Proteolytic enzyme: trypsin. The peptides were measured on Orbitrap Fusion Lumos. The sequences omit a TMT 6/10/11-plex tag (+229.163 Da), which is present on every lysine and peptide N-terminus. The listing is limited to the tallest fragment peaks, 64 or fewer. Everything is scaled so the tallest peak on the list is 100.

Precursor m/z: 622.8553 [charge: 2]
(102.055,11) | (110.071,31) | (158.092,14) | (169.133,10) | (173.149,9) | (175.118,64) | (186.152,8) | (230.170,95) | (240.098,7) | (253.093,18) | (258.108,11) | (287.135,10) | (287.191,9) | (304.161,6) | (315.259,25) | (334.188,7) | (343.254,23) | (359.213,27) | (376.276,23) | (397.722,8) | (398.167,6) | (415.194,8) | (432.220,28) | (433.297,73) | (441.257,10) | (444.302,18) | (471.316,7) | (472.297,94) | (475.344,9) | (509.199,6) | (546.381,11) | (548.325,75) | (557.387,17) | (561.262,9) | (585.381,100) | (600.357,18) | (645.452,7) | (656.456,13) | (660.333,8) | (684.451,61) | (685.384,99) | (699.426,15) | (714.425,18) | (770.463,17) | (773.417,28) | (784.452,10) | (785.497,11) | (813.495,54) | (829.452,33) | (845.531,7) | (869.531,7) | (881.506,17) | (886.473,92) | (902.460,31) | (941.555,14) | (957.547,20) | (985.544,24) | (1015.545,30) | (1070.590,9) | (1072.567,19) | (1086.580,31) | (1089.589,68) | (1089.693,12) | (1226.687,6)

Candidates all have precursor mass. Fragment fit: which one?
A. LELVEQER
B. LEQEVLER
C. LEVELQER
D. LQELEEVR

A = LELVEQER. Matching the b and y ions to the spectrum gives 14 for A, 9 for B, 10 for C and 6 for D.

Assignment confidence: almost certain, 99%
Matched peaks:
102.055: imm(E)
158.092: y1-NH3
175.118: y1
230.170: intact tag
287.135: y2-NH3
304.161: y2
315.259: a1
343.254: b1
415.194: y3-NH3
432.220: y3
444.302: a2
472.297: b2
557.387: a3
561.262: y4
585.381: b3
656.456: a4
660.333: y5
684.451: b4
773.417: y6
785.497: a5
813.495: b5
902.460: y7
941.555: b6
1070.590: b7